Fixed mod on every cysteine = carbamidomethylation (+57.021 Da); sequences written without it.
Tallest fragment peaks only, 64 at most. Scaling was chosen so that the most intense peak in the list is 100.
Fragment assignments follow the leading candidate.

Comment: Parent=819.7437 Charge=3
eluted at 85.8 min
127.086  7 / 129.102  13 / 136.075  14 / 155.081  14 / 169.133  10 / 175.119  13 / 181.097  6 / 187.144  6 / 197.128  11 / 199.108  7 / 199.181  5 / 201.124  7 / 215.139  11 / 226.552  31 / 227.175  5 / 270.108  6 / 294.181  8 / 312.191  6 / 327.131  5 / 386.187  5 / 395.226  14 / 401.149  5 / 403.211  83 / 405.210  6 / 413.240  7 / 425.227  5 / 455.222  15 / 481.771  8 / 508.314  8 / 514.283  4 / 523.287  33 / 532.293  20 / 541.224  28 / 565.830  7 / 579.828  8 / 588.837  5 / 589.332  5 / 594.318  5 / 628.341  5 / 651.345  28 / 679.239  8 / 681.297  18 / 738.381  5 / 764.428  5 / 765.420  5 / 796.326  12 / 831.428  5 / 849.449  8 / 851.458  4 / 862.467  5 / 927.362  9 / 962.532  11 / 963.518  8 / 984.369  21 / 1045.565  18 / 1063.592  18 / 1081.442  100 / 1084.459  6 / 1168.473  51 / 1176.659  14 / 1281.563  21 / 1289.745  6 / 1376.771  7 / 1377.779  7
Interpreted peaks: 127.086 a2, 136.075 imm. Y, 155.081 b2, 169.133 PV-CO internal, 175.119 y1, 181.097 PT-H2O internal, 187.144 TL-CO internal, 197.128 PV internal, 199.108 PT internal, 199.181 LL-CO internal, 201.124 LS internal, 215.139 TL internal, 227.175 LL internal, 270.108 b3, 294.181 PVP internal, 312.191 PTL internal, 327.131 b4, 386.187 y3-NH3, 395.226 PVPT internal, 401.149 PGMD internal, 403.211 y3, 413.240 PTLT internal, 425.227 b9++, 455.222 b5, 481.771 b10++, 508.314 PVPTL internal, 523.287 b11-H2O++, 532.293 b11++, 541.224 y9++, 579.828 b12-H2O++, 588.837 b12++, 651.345 b7, 679.239 PGMDYD internal, 681.297 y5, 796.326 y6, 831.428 b9-H2O, 849.449 b9, 927.362 y7, 962.532 b10, 1045.565 b11-H2O, 1063.592 b11, 1081.442 y9, 1168.473 y10, 1176.659 b12, 1281.563 y11, 1289.745 b13, 1376.771 b14, 1377.779 b14 M+1
Possible peptides:
1. GPDGKPVPTLTLLSPGMDYDPMR (secure, 99%)
PTMs: none | Calculated mass: 2456.2080 Da | Mass error: +0.5 ppm | Intensity explained: 84% | Backbone bonds with an ion: 16 of 22 | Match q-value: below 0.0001 | From protein: ABC-type dipeptide transport system, periplasmic component (Ferpe_1462, H9UDD8) | Order taken from the database: G1-P2, P6-V7, P8-T9, P15-G16, Y19-D20, P21-M22

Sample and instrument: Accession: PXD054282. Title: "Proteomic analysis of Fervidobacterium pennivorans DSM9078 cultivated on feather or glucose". organism=Fervidobacterium pennivorans DSM 9078. Experimental condition: strain: DSM 9078; genome: CP003260. The peptides come from proteins digested with trypsin. Source instrument: Orbitrap Exploris 480.